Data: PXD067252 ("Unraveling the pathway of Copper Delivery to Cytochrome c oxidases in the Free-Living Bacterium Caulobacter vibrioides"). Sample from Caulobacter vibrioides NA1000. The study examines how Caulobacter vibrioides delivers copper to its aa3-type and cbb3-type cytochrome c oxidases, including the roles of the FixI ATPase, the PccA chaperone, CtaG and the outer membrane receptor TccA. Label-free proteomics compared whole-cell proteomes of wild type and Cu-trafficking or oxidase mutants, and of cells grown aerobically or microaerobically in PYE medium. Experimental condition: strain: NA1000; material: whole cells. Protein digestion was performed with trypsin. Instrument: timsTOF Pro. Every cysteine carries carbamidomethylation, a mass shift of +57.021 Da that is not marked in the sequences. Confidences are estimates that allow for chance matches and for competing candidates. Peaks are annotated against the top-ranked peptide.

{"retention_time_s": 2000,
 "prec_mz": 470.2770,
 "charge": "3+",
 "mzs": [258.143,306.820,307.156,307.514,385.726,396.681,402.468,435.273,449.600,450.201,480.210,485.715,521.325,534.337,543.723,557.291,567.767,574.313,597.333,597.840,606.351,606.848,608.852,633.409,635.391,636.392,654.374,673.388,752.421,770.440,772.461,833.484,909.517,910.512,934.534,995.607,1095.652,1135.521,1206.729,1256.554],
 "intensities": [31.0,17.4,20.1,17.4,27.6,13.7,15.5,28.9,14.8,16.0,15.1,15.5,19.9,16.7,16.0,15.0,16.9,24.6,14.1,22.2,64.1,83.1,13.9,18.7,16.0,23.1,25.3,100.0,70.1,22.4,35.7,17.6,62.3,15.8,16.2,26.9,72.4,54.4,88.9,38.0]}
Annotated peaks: 574.313 is y5, 673.388 is y6, 772.461 is y7, 909.517 is y8, 1206.729 is y11, 258.143 is y2-NH3, 557.291 is y5-NH3, 435.273 is internal LALH
Sequence: TTLALHVVAEVQK, 90%
Elemental formula: C63H109N17O19
Theoretical neutral mass: 1407.8086 Da
Bonds covered: 5 of 12
Protein: Protein RecA (recA, B8H3I7)
Residues: 84-96
Neutral mass: 1407.809 Da
Order not shown by the fragments: L3-L5, A9-K13